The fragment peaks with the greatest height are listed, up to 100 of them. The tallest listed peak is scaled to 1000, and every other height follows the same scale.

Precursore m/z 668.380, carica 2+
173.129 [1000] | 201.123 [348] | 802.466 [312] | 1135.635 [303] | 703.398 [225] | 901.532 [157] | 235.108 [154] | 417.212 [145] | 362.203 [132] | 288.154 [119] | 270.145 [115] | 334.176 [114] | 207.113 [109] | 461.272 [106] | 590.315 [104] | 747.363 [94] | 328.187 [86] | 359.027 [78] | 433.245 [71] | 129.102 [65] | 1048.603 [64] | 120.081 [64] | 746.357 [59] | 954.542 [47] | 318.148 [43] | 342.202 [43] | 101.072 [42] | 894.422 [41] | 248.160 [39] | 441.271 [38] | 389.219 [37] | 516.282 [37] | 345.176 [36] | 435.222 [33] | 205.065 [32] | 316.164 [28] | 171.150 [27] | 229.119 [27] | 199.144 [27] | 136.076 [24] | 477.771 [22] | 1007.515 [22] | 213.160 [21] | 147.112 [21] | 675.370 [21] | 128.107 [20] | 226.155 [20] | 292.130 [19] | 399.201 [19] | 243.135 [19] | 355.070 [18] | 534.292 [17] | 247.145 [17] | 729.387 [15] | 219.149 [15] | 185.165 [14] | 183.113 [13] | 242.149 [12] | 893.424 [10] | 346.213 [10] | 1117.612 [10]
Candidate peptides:
* TVSFVVIEVNTK	0.99
Mods: none
Molecular formula: C61H102N14O19
Bond coverage: 10 of 11
Organism: Nitrososphaera viennensis
Marked peaks: {"120.081": "Imm-F", "129.102": "y1-H2O", "147.112": "y1", "171.150": "internal-VV-CO", "173.129": "a2", "183.113": "b2-H2O", "185.165": "internal-VI-CO", "199.144": "internal-VV", "201.123": "b2", "207.113": "internal-SF-CO", "213.160": "internal-VI", "219.149": "internal-FV-CO", "229.119": "internal-EV", "235.108": "internal-SF", "243.135": "internal-IE", "247.145": "internal-FV", "248.160": "y2", "270.145": "b3-H2O", "288.154": "b3", "316.164": "internal-VSF-H2O", "334.176": "internal-VSF", "342.202": "internal-VIE", "345.176": "y3-NH3", "346.213": "internal-FVV", "362.203": "y3", "417.212": "b4-H2O", "433.245": "internal-VSFV", "435.222": "b4", "441.271": "internal-VVIE", "461.272": "y4", "516.282": "b5-H2O", "534.292": "b5", "590.315": "y5", "703.398": "y6", "802.466": "y7", "901.532": "y8", "1048.603": "y9", "1135.635": "y10"}

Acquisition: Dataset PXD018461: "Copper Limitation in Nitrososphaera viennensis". Sample from Nitrososphaera viennensis EN76. The sample: strain: EN76; material: cells; treatment: copper limitation (TETA chelator); time: 13 days; extract: TRIzol protein extract. The proteins had been digested by trypsin. Tandem mass spectra were obtained on Q Exactive Plus. Where isotope peaks gave a fragment's charge, it was converted to its singly charged m/z.